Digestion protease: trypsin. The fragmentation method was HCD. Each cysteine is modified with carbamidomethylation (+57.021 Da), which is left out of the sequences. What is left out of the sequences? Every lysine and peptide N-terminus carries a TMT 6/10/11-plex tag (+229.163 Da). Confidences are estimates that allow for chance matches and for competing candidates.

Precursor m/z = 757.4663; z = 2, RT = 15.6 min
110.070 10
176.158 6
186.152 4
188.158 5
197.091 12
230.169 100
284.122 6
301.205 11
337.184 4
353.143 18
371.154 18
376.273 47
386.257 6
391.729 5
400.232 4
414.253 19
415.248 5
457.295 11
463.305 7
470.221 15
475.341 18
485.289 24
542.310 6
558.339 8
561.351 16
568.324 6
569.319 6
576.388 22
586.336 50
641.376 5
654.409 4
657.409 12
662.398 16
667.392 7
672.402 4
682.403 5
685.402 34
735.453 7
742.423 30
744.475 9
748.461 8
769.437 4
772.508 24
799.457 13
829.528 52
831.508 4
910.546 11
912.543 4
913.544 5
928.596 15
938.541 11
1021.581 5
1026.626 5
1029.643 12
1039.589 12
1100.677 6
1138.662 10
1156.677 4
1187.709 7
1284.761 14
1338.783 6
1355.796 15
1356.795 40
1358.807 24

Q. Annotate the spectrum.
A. [(230.169, "intact tag"), (376.273, "y1"), (386.257, "a2"), (414.253, "b2"), (457.295, "a3"), (475.341, "y2"), (485.289, "b3"), (558.339, "a4"), (568.324, "b4-H2O"), (576.388, "y3"), (586.336, "b4"), (657.409, "a5"), (667.392, "b5-H2O"), (685.402, "b5"), (742.423, "b6"), (748.461, "p-H2O^2+"), (772.508, "y5"), (829.528, "y6"), (910.546, "a8"), (928.596, "y7"), (938.541, "b8"), (1021.581, "b9-H2O"), (1029.643, "y8"), (1039.589, "b9"), (1100.677, "y9"), (1138.662, "b10"), (1187.709, "y10")]

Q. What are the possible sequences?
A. PSATVGPVTVK
Confidence: confident, 99%